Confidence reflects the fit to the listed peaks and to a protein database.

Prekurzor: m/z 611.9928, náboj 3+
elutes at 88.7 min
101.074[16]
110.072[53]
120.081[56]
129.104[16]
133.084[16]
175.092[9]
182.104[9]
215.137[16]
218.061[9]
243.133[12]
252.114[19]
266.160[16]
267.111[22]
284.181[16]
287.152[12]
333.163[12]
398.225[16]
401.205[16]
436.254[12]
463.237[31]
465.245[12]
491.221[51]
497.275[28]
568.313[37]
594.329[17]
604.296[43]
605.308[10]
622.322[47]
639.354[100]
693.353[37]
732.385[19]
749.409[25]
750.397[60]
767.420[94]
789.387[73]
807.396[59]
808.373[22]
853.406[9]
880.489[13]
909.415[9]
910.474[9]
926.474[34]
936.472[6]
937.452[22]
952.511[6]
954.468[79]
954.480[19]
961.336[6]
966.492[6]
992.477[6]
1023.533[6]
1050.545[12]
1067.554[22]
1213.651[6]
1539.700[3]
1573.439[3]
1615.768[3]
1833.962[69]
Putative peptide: ELEHLANFLQAAVNHK, 99%
Modifications: none | Formula: C82H128N24O24 | Precursor error: +1.8 ppm | Matched intensity: 68% | Bond coverage: 9 of 15 | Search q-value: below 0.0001
Fragment annotation: imm H 110.072 | imm F 120.081 | a2 215.137 | b2 243.133 | y2-H2O 266.160 | b4-H2O 491.221 | y4 497.275 | y5 568.313 | b5 622.322 | y6 639.354 | b6 693.353 | y7-NH3 750.397 | y7 767.420 | b7-H2O 789.387 | b7 807.396 | y8 880.489 | a8 926.474 | b8-H2O 936.472 | b8-NH3 937.452 | b8 954.468 | b9-NH3 1050.545 | b9 1067.554 | parent 1833.962

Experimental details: Sample conditions: organism: Hordeum vulgare; strain: Golden Promise; material: embryo; extract: phosphopeptide enrichment (HAMMOC, titania). Protease used: trypsin. Instrument used: TripleTOF 5600.